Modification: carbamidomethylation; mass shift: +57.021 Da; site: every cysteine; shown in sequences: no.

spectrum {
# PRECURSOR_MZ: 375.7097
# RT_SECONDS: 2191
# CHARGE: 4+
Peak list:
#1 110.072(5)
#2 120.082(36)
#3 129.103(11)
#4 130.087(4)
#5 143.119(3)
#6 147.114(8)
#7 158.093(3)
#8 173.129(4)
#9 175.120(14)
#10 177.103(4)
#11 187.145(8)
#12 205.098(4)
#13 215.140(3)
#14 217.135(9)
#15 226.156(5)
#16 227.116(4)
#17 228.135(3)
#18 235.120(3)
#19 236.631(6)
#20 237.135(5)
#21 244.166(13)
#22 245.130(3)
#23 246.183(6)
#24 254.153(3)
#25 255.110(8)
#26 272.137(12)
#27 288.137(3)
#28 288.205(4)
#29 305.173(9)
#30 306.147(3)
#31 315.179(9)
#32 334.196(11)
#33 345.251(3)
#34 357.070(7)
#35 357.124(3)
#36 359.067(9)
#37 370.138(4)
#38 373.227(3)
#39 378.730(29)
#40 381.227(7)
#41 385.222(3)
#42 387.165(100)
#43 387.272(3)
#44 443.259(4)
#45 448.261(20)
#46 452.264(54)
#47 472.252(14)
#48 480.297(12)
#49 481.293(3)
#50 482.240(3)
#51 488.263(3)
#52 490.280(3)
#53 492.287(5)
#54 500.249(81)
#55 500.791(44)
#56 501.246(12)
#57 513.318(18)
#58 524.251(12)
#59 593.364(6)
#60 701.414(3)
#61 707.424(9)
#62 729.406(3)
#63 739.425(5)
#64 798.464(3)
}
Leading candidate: DRDLPFSRPQLR
P(correct): 99%
Alternatives: none close
Modified residues: none
Chemical formula: C65H106N22O19
Theoretical neutral mass: 1498.8005 Da
Share of listed intensity explained: 65%
Bonds covered: 8 of 11
Source protein: Probable fibrosin-1 (FBRS, Q9HAH7)
Location: 268-279
Taxon: Homo sapiens
Residues the ladder does not order: D1-R2, S7-R8, P9-Q10
Fragment matches: 120.08 (Imm-F), 158.09 (y1-NH3), 175.12 (y1), 217.14 (PF-CO internal), 245.13 (PF internal), 255.11 (b2-NH3), 272.14 (b2), 288.21 (y2), 334.20 (y8^3), 370.14 (b3-NH3), 378.73 (y6^2), 385.22 (RDL internal), 387.17 (b3), 443.26 (y7-H2O^2), 452.26 (y7^2), 472.25 (a4), 482.24 (b4-H2O), 488.26 (PFSR internal), 500.25 (b4), 500.79 (y8^2), 513.32 (y4), 739.43 (y6-NH3)

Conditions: In terms of species, the sample is from Homo sapiens. Digestion: trypsin. Ions fragmented via HCD.